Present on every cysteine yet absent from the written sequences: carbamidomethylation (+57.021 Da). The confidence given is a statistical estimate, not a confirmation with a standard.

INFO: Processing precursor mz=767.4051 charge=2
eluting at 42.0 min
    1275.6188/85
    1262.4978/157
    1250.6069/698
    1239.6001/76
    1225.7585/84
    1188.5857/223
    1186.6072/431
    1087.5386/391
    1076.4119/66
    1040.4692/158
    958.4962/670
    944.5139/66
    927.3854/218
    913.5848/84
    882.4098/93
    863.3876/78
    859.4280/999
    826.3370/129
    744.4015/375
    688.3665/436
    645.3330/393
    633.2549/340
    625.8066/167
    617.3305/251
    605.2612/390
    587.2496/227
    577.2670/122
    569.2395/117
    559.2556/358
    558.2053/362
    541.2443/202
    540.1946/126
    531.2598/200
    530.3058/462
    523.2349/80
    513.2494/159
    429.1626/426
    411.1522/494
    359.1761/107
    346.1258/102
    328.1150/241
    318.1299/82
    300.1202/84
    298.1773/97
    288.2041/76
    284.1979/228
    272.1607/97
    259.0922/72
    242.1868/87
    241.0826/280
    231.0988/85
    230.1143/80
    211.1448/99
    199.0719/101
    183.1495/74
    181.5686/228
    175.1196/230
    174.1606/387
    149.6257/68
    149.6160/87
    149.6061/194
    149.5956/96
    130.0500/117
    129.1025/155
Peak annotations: 175.1196: y1+ +R | 826.3370: y7+ | 927.3854: y8+ +T | 1040.4692: y9+ +L | 1250.6069: y11+ +PL | 625.8066: y11++ | 284.1979: b2+ +IK(ac) | 863.3876: y8-CH4SO+ | 1186.6072: y11-CH4SO+
Top candidate: IK(ac)PLLTSSNDM(ox)TR, 0.90
Mods: acetylation on K2 and oxidation on M11
Molecular formula: C64H112N18O23S
Calculated mass: 1532.7868 Da
Error: +5.7 ppm
Bonds covered: 5 of 12
Organism: Saccharomyces cerevisiae

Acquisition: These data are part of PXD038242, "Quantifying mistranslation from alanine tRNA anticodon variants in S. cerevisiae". Sample species: Saccharomyces cerevisiae. Recorded for this sample: material: cells; medium: medium lacking leucine and uracil. Cleavage enzyme: trypsin. Spectra were recorded on Orbitrap Eclipse using HCD fragmentation.